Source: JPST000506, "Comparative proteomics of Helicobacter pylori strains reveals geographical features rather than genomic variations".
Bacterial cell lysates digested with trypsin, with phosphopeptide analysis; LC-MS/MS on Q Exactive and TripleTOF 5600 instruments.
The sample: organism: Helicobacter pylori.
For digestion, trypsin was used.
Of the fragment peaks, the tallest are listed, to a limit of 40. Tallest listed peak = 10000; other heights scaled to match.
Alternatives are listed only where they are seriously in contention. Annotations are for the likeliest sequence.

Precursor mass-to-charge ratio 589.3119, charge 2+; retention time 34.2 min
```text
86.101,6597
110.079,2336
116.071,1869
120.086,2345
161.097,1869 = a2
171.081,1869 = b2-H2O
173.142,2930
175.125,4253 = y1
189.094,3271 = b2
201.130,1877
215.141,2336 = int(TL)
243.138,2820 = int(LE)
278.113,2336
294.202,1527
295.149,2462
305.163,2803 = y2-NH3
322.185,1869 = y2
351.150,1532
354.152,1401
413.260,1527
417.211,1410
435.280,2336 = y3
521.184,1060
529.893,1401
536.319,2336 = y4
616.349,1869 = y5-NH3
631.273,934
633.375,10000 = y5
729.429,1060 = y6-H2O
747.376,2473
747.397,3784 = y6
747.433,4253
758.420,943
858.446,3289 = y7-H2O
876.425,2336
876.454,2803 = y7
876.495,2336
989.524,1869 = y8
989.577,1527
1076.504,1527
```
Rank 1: TSLENPTLFR - confident, 99%
Modifications: none; Chemical formula: C52H84N14O17; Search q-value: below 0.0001; Taxon: Helicobacter pylori; Precursor neutral mass: 1176.609 Da; Order not shown by the fragments: T1-S2